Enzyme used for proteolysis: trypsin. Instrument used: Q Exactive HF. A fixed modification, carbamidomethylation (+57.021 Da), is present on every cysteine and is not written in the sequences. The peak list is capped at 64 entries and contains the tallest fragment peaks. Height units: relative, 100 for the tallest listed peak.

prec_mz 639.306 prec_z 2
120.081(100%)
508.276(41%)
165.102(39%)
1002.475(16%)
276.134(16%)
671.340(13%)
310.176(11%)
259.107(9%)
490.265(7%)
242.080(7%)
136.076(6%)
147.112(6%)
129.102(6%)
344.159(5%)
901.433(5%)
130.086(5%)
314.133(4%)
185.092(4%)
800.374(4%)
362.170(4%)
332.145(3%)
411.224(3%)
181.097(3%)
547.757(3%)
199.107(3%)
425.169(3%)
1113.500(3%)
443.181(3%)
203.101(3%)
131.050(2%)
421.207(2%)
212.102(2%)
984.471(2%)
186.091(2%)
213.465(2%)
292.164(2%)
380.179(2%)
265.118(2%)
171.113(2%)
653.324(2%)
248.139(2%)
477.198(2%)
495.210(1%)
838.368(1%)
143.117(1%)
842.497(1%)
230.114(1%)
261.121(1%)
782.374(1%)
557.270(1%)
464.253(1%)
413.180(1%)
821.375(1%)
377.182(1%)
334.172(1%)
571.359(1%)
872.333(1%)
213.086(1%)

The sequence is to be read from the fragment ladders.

The neutral mass calculated from the precursor m/z 639.306 and charge 2+ is 1276.597 Da.

We read the y series from the C-terminus, starting from water plus a proton (19.018):
y1 147.112: +128.094 = K
y2 310.176: +163.064 = Y
y3 411.224: +101.048 = T
y4 508.276: +97.052 = P
y5 671.340: +163.064 = Y
y6 800.374: +129.034 = E
y7 901.433: +101.059 = T
y8 1002.475: +101.042 = T
Spacing between the final y ion and MH+: 275.13 = perhaps F + Q, or K + M(+15.99) (order unknown)

b series, read from the N-terminus, starting from a proton (1.007):
b2 276.134: +275.127 = perhaps F + Q, or K + M(+15.99) (order unknown)
b3 377.182: +101.048 = T

Together the steps give <275.127>TTEYPTYK, with each open stretch written as its mass.

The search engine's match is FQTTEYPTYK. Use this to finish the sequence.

FQ accounts for the 275.127 gap (calc. 275.127).
The whole peptide comes to 1276.598 Da, against 1276.597 measured.

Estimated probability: 99%
Explained peaks: 120.081 F immonium, 129.102 y1-18, 130.086 y1-17, 136.076 Y immonium, 147.112 y1, 171.113 int PT-28, 181.097 int PT-18, 185.092 int TT-18, 199.107 int PT, 203.101 int TT, 212.102 int QT-18, 230.114 int QT, 248.139 a2, 259.107 b2-17, 261.121 int YP, 265.118 int TY, 276.134 b2, 292.164 y2-18, 310.176 y2, 314.133 int TTE-18, 332.145 int TTE, 344.159 int YPT-18, 362.170 int YPT, 377.182 b3, 411.224 y3, 490.265 y4-18, 495.210 int TTEY, 508.276 y4, 653.324 y5-18, 671.340 y5, 782.374 y6-18, 800.374 y6, 901.433 y7, 984.471 y8-18, 1002.475 y8